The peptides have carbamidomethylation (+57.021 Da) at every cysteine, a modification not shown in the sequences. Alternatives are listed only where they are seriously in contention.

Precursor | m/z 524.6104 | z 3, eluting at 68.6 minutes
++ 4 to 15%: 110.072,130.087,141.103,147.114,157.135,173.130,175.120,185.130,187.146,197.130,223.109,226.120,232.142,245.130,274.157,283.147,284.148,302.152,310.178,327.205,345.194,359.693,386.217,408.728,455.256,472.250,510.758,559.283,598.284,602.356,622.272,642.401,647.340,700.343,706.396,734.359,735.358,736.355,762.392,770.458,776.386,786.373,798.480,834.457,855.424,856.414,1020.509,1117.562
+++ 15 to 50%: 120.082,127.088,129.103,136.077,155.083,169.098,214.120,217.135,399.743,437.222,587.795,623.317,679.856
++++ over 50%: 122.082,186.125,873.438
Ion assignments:
mz,ion
147.11,y1
647.34,y5
776.39,y6
873.44,y7
437.22,y7^2+
1020.51,y8
510.76,y8^2+
1117.56,y9
559.28,y9^2+
587.80,y10^2+
623.32,y11^2+
679.86,y12^2+
214.12,b2
327.21,b3
129.10,y1-H2O
130.09,y1-NH3
855.42,y7-H2O
856.41,y7-NH3
310.18,b3-NH3
186.13,a2
127.09,internal GP-CO
155.08,internal GP
157.14,internal LA-CO
185.13,internal LA
217.14,internal PF-CO
226.12,internal AGP
245.13,internal PF
302.15,internal GPF
598.28,internal PEENK
120.08,F immonium
Candidates, best first: {"NVLAGPFPEENKEK": "99%"}
PTMs: none
Monoisotopic mass: 1570.7991 Da
Precursor mass error: +6.5 ppm
Share of listed intensity explained: 61%

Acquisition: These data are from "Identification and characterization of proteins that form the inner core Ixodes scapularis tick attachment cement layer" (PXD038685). Species in the dataset: Ixodes scapularis and Oryctolagus cuniculus. Conditions of this sample: extract: urea protein extract, trypsin digest. Digestion was done with trypsin. Analysis was carried out on Q Exactive HF.